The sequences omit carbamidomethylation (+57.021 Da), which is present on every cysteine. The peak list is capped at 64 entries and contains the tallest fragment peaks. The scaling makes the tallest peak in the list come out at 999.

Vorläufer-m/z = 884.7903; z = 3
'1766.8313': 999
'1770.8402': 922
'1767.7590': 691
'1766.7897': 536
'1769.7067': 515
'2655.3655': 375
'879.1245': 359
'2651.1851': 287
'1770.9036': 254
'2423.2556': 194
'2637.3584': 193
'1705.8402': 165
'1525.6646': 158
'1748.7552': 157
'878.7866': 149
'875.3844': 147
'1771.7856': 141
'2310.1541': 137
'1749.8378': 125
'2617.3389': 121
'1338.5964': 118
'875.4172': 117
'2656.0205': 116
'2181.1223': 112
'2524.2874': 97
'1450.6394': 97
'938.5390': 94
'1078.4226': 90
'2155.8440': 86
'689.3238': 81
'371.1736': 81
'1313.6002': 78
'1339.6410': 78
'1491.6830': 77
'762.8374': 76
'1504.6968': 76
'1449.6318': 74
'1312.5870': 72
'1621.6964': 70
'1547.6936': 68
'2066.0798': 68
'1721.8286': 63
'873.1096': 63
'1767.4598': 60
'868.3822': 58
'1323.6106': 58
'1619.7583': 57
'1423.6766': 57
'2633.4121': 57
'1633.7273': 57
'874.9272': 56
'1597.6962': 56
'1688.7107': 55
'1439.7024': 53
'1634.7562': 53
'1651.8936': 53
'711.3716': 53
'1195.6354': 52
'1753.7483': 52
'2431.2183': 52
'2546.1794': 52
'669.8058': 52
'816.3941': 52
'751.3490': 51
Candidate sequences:
- QTLEDEEGKNITVQEILDQHKGK: 90%
Mods: none | Mass error: +3.3 ppm | Explained intensity: 14% | Bond coverage: 7 of 22 | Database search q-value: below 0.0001 | Protein's organism: Chryseobacterium nematophagum | Neutral mass: 2651.349 Da | Residues the ladder does not order: E6-V13, Q14-E15, I16-K23
Peak annotations:
878.7866	precursor-H2O 3+
879.1245	precursor-NH3 3+
938.5390	y8
1195.6354	y10
1439.7024	b13-H2O
2066.0798	y18
2181.1223	y19
2310.1541	y20
2423.2556	y21
2431.2183	b21-H2O
2524.2874	y22

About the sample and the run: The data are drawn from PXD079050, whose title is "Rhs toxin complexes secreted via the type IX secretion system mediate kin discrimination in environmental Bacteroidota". This sample is of Chryseobacterium nematophagum origin. Recorded for this sample: material: culture supernatant (secreted proteins); time: overnight culture; extract: TCA precipitation. The peptides come from proteins digested with trypsin. Acquisition instrument: timsTOF HT.